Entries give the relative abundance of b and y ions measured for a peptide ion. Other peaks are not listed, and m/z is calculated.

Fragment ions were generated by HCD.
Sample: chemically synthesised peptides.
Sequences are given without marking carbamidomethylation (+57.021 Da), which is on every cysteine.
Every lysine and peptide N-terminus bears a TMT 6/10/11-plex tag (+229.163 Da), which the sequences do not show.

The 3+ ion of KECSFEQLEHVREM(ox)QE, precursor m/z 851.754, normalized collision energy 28
358.739  22 (b2^2)
472.716  11 (y7^2)
482.270  22 (b4^2)
555.805  22 (b5^2)
620.326  56 (b6^2)
684.355  89 (b7^2)
708.298  22 (y5)
740.897  67 (b8^2)
805.418  100 (b9^2)
807.367  22 (y6)
873.948  44 (b10^2)
923.482  22 (b11^2)
944.425  33 (y7)
1001.533  11 (b12^2)
1066.054  11 (b13^2)
1073.468  22 (y8)
1186.552  11 (y9)

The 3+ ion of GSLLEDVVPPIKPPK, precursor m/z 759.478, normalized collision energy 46
287.192  5 (b1)
374.224  17 (b2)
376.276  38 (y1)
464.323  3 (y4^2)
473.328  25 (y2)
487.308  31 (b3)
569.392  9 (y6^2)
570.381  40 (y3)
600.392  22 (b4)
617.918  4 (y7^2)
729.434  14 (b5)
844.461  100 (b6)
927.639  4 (y4)
943.530  15 (b7)
1042.598  5 (b8)
1137.776  1 (y6)
1234.829  1 (y7)

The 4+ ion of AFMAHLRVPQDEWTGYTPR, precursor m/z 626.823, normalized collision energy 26
272.172  4 (y2)
347.680  15 (y6^2)
373.219  8 (y3)
394.210  6 (b5^2)
440.719  8 (y7^2)
460.931  6 (b10^3)
499.273  19 (b11^3)
528.802  2 (b7^2)
536.283  17 (y4)
542.287  58 (b12^3)
578.337  10 (b8^2)
579.316  4 (b3)
593.304  81 (y5)
604.314  35 (b13^3)
637.996  23 (b14^3)
650.353  6 (b4)
657.003  6 (b15^3)
675.310  2 (y11^2)
690.892  8 (b10^2)
694.352  58 (y6)
748.406  15 (b11^2)
787.412  2 (b5)
802.894  2 (y13^2)
812.927  100 (b12^2)
859.436  4 (y14^2)
880.431  13 (y7)
905.967  25 (b13^2)
985.001  4 (b15^2)

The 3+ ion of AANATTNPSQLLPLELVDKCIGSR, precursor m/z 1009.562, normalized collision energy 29
175.119  6 (y1)
262.151  2 (y2)
301.207  10 (b1)
319.172  7 (y3)
372.244  9 (b2)
432.257  2 (y4)
475.276  88 (y6^2)
486.287  12 (b3)
532.790  3 (y7^2)
557.324  14 (b4)
582.324  3 (y8^2)
592.287  5 (y5)
638.866  9 (y9^2)
658.372  17 (b5)
703.387  4 (y10^2)
759.420  24 (b6)
808.456  68 (y12^2)
864.998  15 (y13^2)
873.463  100 (b7)
921.540  7 (y14^2)
949.545  20 (y6)
985.569  3 (y15^2)
1029.085  1 (y16^2)
1057.548  11 (b9)
1064.572  10 (y7)
1077.611  18 (y17^2)
1134.633  5 (y18^2)
1163.640  8 (y8)
1185.157  6 (y19^2)
1185.606  19 (b10)
1218.199  3 (b19^2)
1235.680  5 (y20^2)
1271.199  4 (y21^2)
1276.724  9 (y9)
1298.214  1 (b20^2)
1298.690  23 (b11)
1328.220  4 (y22^2)
1354.756  4 (b21^2)
1363.739  6 (y23^2)
1405.767  7 (y10)
1411.774  29 (b12)
1518.851  5 (y11)
1615.904  95 (y12)
1728.988  10 (y13)
1750.954  1 (b15)
1842.072  4 (y14)

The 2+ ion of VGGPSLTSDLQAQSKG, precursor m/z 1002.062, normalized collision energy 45
329.239  100 (b1)
386.260  83 (b2)
433.297  50 (y2)
443.282  74 (b3)
520.329  68 (y3)
540.334  8 (b4)
627.366  60 (b5)
648.388  21 (y4)
719.425  28 (y5)
740.450  24 (b6)
841.498  12 (b7)
847.484  12 (y6)
928.530  8 (b8)
960.568  8 (y7)
1043.557  59 (b9)
1156.641  7 (b10)
1162.627  6 (y9)
1284.700  7 (b11)